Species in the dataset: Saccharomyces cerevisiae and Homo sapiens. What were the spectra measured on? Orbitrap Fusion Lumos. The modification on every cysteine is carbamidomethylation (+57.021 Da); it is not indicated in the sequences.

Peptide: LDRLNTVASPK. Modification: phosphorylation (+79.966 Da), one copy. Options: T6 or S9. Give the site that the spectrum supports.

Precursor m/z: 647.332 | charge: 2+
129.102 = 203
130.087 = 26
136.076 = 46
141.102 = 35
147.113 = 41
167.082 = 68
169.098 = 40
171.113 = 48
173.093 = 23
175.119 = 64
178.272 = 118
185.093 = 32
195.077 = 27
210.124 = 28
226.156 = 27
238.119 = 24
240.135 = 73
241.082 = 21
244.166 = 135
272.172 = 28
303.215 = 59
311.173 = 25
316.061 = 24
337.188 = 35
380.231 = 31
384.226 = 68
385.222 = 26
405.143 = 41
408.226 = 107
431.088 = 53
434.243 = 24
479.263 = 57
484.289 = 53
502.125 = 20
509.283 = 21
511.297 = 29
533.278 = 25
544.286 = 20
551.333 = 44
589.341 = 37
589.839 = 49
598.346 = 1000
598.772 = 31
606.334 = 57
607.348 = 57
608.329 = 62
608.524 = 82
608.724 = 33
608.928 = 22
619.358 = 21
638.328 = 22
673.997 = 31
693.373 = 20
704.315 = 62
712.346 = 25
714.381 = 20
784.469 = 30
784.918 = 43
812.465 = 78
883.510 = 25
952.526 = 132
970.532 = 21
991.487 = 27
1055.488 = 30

Evidence: b7 at 812.465 and b8 at 883.510. Fits S9. Does not fit T6. The site of modification is S9; the peptide is LDRLNTVAS[Phospho]PK.

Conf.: near certain
Assigned peaks: {"y1": 147.113, "y2": 244.166, "y9^2+": 533.278, "b3": 385.222, "b7": 812.465, "b8": 883.510, "y1-H2O": 129.102, "y1-NH3": 130.087, "y2-H2O": 226.156, "y4-H3PO4": 384.226, "y9-H3PO4^2+": 484.289, "b9-H3PO4": 952.526, "a7": 784.469, "parent-H3PO4^2+": 598.346, "parent-H2O^2+": 638.328, "internal VA": 171.113}